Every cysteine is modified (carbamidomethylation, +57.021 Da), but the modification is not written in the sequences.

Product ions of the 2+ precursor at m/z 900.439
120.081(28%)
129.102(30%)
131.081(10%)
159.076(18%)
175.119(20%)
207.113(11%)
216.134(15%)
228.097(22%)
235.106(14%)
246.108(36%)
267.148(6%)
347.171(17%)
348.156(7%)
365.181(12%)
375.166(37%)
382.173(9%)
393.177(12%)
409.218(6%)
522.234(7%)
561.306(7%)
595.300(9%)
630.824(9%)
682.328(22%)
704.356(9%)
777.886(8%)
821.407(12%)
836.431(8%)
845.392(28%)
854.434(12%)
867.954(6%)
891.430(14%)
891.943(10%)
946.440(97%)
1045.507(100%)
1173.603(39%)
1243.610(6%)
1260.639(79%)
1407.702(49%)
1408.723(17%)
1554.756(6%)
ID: SASFFSKVTYSWFSR - 0.99
Mods: none; Chemical formula: C86H118N20O23; Calculated mass: 1798.8679 Da; Measured neutral mass: 1798.863 Da; Order not shown by the fragments: S1-A2, F13-S14
Fragment ions: [(175.12, "y(1)"), (409.22, "y(3)"), (595.30, "y(4)"), (682.33, "y(5)"), (845.39, "y(6)"), (946.44, "y(7)"), (1045.51, "y(8)"), (1173.60, "y(9)"), (1260.64, "y(10)"), (630.82, "y(10)²⁺"), (1407.70, "y(11)"), (704.36, "y(11)²⁺"), (1554.76, "y(12)"), (777.89, "y(12)²⁺"), (821.41, "y(13)²⁺"), (159.08, "b(2)"), (246.11, "b(3)"), (393.18, "b(4)"), (854.43, "b(8)"), (1243.61, "y(10)-NH3"), (228.10, "b(3)-H2O"), (375.17, "b(4)-H2O"), (522.23, "b(5)-H2O"), (836.43, "b(8)-H2O"), (131.08, "a(2)"), (365.18, "a(4)"), (891.43, "p-H2O²⁺"), (207.11, "internal SF-CO"), (216.13, "internal SK"), (235.11, "internal SF"), (382.17, "internal SFF"), (120.08, "imm F")]

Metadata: Sample conditions: run type: standard. Tandem mass spectra were obtained by HCD. The peptides are synthetic standards.